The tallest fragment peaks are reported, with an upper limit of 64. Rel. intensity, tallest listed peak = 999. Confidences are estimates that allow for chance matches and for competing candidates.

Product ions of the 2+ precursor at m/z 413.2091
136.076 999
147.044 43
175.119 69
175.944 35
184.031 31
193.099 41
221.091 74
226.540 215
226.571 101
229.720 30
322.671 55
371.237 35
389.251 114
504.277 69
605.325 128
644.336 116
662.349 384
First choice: YGTDTLR, probability 99%
PTMs: none
Monoisotopic mass: 824.4028 Da
Bond coverage: 5 of 6
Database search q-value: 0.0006
Protein's organism: Fervidobacterium gondwanense
Residues the ladder does not order: T5-L6
Ion assignments: {"136.08": "imm(Y)", "175.12": "y1", "193.10": "a2", "221.09": "b2", "322.67": "y6-18^2", "371.24": "y3-18", "389.25": "y3", "504.28": "y4", "605.33": "y5", "644.34": "y6-18", "662.35": "y6"}

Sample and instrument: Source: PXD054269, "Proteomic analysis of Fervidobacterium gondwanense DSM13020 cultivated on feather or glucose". The sample was obtained from Fervidobacterium gondwanense DSM 13020. Proteins extracted by bead-beating, short SDS-PAGE migration, single band excised, cysteine alkylation, trypsin digestion; peptides analysed on Orbitrap Exploris 480 in data-dependent mode; spectral counting quantification. The sample: strain: DSM 13020; genome: CP126501. The protein sample was treated with trypsin for digestion. What were the spectra measured on? Orbitrap Exploris 480.